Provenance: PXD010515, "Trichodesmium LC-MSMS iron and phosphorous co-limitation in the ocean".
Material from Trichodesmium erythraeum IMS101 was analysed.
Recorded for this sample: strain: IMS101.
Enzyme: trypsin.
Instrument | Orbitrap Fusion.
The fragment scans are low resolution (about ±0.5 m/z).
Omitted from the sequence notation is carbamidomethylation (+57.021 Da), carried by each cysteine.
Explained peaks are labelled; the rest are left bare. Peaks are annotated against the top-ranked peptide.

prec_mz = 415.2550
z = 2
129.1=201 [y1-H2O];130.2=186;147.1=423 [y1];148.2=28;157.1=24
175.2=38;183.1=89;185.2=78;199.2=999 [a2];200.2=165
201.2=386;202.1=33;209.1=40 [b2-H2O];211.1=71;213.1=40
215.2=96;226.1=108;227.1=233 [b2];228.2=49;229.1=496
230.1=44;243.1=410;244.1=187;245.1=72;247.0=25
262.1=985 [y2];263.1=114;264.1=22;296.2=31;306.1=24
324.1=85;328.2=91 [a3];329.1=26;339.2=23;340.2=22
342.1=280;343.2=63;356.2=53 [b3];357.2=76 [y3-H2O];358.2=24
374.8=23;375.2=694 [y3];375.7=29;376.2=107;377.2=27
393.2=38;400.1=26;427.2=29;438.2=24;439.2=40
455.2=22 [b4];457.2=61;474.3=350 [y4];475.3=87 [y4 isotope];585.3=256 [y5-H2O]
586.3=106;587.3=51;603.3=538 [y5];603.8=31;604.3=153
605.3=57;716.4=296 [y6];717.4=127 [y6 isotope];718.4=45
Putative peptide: LLEVLDK, 0.99
Modified residues: none
Theoretical neutral mass: 828.4957 Da
Precursor mass error: -0.3 ppm
Backbone bonds with an ion: 6 of 6
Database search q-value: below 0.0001